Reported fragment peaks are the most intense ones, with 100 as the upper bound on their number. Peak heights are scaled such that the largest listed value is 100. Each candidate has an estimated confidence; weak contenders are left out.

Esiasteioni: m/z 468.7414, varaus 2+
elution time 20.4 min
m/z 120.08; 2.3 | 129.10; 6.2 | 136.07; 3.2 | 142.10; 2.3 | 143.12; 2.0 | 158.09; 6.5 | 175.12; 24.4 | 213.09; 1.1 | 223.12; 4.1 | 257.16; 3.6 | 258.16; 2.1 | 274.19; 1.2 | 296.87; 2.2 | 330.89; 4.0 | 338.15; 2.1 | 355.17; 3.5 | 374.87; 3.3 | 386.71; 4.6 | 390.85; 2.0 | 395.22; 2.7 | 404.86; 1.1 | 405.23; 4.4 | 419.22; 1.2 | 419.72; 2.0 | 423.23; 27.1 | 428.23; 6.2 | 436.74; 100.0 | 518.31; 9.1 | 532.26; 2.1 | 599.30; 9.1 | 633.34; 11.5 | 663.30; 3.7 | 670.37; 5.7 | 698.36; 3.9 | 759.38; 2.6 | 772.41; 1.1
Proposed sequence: M[Oxidation]RDIMVR (99%)
Modified residues: oxidation on M1 | Calculated mass: 935.4681 Da | Error: +0.2 ppm | Cleavages seen: 6 of 6 | Precursor neutral mass: 935.468 Da | Residues whose order the peaks leave open: none
Peaks accounted for: [(158.09, "y1-NH3"), (175.12, "y1"), (257.16, "y2-NH3"), (274.19, "y2"), (355.17, "b3-CH4SO"), (386.71, "y6-NH3++"), (395.22, "y6++"), (405.23, "y3"), (436.74, "prec-CH4SO++"), (518.31, "y4"), (532.26, "b4"), (599.30, "b5-CH4SO"), (633.34, "y5"), (663.30, "b5"), (772.41, "y6-NH3")]

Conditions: Derived from Arabidopsis thaliana. Proteins were subjected to digestion with trypsin. The measurements used Q Exactive as the mass spectrometer and HCD for fragmentation.